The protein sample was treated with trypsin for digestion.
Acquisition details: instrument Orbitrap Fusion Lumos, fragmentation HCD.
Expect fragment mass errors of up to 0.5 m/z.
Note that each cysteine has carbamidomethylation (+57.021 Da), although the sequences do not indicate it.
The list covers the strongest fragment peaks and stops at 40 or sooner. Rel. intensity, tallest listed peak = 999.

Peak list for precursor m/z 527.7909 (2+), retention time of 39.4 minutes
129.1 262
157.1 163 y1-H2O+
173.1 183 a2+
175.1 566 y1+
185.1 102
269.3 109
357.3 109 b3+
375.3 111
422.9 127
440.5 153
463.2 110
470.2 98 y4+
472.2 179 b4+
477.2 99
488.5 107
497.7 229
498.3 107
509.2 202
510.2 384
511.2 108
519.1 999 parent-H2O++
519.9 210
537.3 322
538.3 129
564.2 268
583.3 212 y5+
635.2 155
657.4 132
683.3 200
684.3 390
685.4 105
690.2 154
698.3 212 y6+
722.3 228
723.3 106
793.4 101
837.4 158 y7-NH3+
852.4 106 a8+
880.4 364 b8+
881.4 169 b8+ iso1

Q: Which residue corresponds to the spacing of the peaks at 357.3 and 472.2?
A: The gap comes to 114.9. The residue that fits is aspartate (D), residue mass 115.0.

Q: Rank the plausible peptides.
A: SIRDLASHR
Reliability: firm
Close rivals: none found

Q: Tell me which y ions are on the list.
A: y1, y4, y5 and y6.

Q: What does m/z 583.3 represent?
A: m/z 583.3 corresponds to y5+, i.e. the last 5 residues (LASHR), charge 1+.